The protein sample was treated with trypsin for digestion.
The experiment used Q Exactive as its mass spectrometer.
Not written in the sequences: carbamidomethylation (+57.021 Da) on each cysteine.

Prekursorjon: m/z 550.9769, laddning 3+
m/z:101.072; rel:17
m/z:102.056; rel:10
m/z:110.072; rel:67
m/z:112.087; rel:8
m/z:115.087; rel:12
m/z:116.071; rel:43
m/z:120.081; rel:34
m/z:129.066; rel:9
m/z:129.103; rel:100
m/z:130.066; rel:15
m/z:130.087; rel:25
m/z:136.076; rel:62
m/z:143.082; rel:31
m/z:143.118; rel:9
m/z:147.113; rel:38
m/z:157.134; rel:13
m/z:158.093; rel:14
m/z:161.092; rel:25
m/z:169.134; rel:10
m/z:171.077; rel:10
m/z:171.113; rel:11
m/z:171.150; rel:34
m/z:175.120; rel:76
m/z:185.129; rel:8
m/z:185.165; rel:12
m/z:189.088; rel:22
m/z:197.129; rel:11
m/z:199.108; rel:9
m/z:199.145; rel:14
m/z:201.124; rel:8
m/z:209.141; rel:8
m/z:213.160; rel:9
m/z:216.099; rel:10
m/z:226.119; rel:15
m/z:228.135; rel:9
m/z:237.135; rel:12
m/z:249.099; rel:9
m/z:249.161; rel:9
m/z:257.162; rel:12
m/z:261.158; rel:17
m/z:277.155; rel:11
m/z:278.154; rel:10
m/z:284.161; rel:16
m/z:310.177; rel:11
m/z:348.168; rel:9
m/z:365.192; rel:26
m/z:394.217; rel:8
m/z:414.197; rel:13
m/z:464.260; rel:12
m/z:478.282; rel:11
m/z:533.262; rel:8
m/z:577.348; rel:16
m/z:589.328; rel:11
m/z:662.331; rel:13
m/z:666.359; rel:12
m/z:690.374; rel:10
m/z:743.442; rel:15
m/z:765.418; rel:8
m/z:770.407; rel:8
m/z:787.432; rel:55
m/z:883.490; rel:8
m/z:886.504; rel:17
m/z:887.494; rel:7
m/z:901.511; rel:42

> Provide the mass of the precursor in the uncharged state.
By the relation M = (m/z − 1.00728) × 3, M is 1649.909 Da.

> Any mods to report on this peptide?
No, none to report.

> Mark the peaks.
y1+ +K = 147.113, y2+ +N = 261.158, y5+ +SQL = 589.328, y6+ +T = 690.374, y7+ +P = 787.432, y7++ = 394.217, y8+ +V = 886.504, b2+ +ST = 189.088, b6+ = 666.359, b7+ +V = 765.418, y1-H2O+ = 129.103, y1-NH3+ = 130.087, y7-NH3+ = 770.407, b2-H2O+ = 171.077, b3-H2O+ = 284.161, a2+ = 161.092, internal VQH = 365.192, internal PTSQ = 414.197, internal VQHV = 464.260, Q immonium = 101.072, H immonium = 110.072

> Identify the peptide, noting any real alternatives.
1. STIVQHVVPTSQLNK - almost certain, 99%

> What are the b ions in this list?
b2, b6 and b7.

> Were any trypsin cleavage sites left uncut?
None present.

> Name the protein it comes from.
Tctex-1 (NCU03882, V5IN83), residues 72 to 86.

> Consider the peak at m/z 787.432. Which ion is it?
At m/z 787.432: y7+, corresponding to the last 7 residues (PTSQLNK), charge 1+.